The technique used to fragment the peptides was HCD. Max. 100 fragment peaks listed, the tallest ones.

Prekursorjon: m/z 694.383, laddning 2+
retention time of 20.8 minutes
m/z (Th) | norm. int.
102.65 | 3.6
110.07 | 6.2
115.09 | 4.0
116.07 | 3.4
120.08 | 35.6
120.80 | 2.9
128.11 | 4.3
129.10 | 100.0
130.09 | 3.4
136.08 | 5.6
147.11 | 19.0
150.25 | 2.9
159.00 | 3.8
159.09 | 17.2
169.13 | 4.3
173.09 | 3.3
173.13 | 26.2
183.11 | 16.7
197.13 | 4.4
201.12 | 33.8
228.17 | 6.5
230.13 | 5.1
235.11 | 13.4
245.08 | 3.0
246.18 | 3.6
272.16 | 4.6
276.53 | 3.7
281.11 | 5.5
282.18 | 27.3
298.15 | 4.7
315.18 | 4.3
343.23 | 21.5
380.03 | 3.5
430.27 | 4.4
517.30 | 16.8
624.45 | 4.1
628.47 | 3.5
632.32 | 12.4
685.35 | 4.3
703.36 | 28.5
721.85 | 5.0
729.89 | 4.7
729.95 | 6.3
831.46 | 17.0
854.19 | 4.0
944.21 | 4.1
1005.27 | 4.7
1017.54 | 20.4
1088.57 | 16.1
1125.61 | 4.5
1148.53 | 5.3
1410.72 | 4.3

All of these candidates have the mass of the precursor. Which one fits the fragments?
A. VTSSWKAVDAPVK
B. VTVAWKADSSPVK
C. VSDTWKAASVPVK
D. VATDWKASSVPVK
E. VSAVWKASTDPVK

(B)
Matched fragment ions of the b and y series: 4 for A, 11 for B, 3 for C, 4 for D and 3 for E.

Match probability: 99%
Fragment assignments: y1-H2O = 129.10, y1-NH3 = 130.09, y1 = 147.11, imm W = 159.09, internal PV-CO = 169.13, a2 = 173.13, b2-H2O = 183.11, internal PV = 197.13, b2 = 201.12, y2-H2O = 228.17, y2 = 246.18, internal TVA = 272.16, b3-H2O = 282.18, internal WK = 315.18, y3 = 343.23, y4 = 430.27, y5 = 517.30, y6 = 632.32, y7-H2O = 685.35, y7 = 703.36, y8 = 831.46, y9 = 1017.54, y10 = 1088.57